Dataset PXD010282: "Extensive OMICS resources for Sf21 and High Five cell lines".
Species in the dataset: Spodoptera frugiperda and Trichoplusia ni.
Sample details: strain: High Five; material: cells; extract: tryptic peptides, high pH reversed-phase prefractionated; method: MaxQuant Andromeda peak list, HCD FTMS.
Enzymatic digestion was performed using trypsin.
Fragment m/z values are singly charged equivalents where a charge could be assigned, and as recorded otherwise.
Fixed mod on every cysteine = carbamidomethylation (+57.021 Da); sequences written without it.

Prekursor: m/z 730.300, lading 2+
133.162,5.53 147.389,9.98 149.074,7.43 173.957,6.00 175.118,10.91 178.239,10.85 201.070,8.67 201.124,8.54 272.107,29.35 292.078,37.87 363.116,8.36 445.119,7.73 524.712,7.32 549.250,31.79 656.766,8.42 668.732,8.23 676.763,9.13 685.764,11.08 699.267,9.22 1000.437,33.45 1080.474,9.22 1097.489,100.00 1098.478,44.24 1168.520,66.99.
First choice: MCAPCYQTSWR - fairly high
Chemical formula: C61H90N18O18S3; Intensity explained: 61%; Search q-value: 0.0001; From protein: Uncharacterized protein LOC113499215 (LOC113499215, A0A7E5W5A5); Residues: 314-324; Observed mass: 1458.585 Da
Interpreted peaks: 175.118: y1; 292.078: b2; 363.116: b3; 549.250: y8^2; 1000.437: y7; 1080.474: y8-NH3; 1097.489: y8; 1168.520: y9